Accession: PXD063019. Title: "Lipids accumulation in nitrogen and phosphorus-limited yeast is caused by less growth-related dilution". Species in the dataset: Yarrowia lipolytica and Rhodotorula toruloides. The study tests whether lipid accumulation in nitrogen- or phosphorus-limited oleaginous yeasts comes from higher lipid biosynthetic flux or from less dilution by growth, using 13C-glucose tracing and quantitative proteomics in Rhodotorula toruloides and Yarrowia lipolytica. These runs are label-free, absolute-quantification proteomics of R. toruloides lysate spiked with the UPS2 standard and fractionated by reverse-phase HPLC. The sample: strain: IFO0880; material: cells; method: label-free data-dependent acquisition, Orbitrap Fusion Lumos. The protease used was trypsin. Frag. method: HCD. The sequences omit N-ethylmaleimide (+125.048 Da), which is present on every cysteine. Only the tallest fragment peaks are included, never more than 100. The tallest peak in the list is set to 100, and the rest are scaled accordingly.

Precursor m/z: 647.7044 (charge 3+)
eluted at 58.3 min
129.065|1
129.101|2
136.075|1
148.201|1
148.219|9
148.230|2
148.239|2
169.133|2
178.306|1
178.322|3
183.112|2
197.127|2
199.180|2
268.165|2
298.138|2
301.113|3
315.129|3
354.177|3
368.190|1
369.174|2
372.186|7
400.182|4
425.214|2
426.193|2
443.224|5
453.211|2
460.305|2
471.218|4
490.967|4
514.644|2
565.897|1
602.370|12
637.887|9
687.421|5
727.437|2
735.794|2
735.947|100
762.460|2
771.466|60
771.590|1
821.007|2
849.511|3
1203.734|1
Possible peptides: {"GADGVAPVAPVPVAARPLGAR": "90%"}
Chemical formula: C86H145N27O24
Theoretical neutral mass: 1940.0956 Da
Precursor error: -2.2 ppm
Explained intensity: 80%
Bonds covered: 8 of 20
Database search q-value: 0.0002
Protein match: BY PROTMAP: gi|647395273|emb|CDR36563.1| RHTO0S02e03840g1_1 [Rhodosporidium toruloides] (FGENESH: predicted gene_8.389, A0A0K3CI80)
Protein's organism: Rhodotorula toruloides
Termini: one end was not made by the enzyme
Order taken from the database: G1-A2, P10-R21
Peak annotations: y12+ = 1203.734, y12++ = 602.370, y13++ = 637.887, y14++ = 687.421, y15++ = 735.947, y16++ = 771.466, y17++ = 821.007, y18++ = 849.511, b2+ = 129.065, b4+ = 301.113, b5+ = 400.182, b6+ = 471.218, y15-NH3++ = 727.437, b6-H2O+ = 453.211, a5+ = 372.186, a6+ = 443.224, internal PV-CO = 169.133, internal PV = 197.127, internal VAP = 268.165